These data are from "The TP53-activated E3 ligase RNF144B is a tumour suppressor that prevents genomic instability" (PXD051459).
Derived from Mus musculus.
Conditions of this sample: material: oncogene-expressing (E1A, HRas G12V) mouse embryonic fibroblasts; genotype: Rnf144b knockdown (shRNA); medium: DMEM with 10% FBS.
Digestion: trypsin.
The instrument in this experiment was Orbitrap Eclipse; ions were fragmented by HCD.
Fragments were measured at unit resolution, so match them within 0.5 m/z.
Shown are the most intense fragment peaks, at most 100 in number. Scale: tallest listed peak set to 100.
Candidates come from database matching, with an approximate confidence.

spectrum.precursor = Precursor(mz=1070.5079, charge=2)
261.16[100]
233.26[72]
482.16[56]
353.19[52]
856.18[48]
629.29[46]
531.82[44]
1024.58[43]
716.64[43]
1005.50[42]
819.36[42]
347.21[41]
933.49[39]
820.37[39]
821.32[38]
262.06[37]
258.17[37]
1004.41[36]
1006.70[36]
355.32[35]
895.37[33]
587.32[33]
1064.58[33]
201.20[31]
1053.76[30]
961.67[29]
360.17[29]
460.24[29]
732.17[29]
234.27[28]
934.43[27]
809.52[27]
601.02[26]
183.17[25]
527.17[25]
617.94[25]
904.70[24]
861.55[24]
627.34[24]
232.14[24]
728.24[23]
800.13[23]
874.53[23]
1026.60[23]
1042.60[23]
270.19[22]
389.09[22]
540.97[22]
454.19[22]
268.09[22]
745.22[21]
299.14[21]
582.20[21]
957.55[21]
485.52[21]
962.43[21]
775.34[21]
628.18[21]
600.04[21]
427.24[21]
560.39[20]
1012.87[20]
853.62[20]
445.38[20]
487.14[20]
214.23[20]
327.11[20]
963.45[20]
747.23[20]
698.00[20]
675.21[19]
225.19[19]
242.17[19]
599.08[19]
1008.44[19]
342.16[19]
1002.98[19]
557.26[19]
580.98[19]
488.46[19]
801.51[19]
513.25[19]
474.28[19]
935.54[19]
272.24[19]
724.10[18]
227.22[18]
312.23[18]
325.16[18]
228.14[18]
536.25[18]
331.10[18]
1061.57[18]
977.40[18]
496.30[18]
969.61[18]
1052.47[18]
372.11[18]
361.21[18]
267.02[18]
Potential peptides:
- (pyro)-QLQEFSSAIEEYNSALAEK (0.99)
Modified residues: cyclisation to pyroglutamate on the N-terminus
Chemical formula: C94H142N22O35
Monoisotopic mass: 2139.0008 Da
Explained intensity: 16%
Bond coverage: 9 of 18
Protein's organism: Mus musculus
Neutral mass: 2139.001 Da
Peak assignments: b4 at 482.16, b3 at 353.19, b5 at 629.29, y9 at 1024.58, y3 at 347.21, y8 at 895.37, y4 at 460.24, b8 at 874.53, a4 at 454.19, a7 at 775.34, b2 at 225.19, a3 at 325.16, parent-H2O++ at 1061.57